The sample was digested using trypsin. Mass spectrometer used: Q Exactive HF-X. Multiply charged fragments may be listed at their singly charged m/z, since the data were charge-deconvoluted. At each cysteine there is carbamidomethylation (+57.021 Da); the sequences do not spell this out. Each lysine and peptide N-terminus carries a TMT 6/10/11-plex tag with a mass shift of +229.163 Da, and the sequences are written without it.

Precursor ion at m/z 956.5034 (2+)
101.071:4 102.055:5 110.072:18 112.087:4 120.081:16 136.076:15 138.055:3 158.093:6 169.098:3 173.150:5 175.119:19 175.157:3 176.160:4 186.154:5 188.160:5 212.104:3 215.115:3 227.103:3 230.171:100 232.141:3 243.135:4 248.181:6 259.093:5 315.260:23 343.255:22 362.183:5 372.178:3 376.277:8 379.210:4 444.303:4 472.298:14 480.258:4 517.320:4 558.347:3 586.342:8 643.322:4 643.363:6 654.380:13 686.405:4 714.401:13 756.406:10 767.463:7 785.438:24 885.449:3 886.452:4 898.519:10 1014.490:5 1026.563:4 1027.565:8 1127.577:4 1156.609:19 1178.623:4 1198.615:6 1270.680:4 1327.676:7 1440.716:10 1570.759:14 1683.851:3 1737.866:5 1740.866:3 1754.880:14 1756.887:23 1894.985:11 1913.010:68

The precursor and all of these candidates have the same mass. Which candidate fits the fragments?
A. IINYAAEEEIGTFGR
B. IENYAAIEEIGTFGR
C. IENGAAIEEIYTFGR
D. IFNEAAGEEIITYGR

Answer: C, IENGAAIEEIYTFGR. Totals of matched b and y ions: 6 for A, 9 for B, 20 for C and 4 for D.

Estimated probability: 0.99
Marked peaks: 102.06 [immonium E], 112.09 [immonium R-NH3], 120.08 [immonium F], 136.08 [immonium Y], 158.09 [y1-NH3], 175.12 [y1], 215.12 [y2-NH3], 230.17 [whole tag], 232.14 [y2], 243.14 [int(IE)], 259.09 [int(EE)], 315.26 [a1], 343.26 [b1], 362.18 [y3-NH3], 372.18 [int(IEE)], 379.21 [y3], 444.30 [a2], 472.30 [b2], 480.26 [y4], 558.35 [a3], 586.34 [b3], 643.32 [y5], 643.36 [b4], 686.41 [a5], 714.40 [b5], 756.41 [y6], 785.44 [b6], 885.45 [y7], 886.45 [y7 isotope], 898.52 [b7], 1014.49 [y8], 1027.57 [b8], 1127.58 [y9], 1156.61 [b9], 1198.62 [y10], 1440.72 [y13]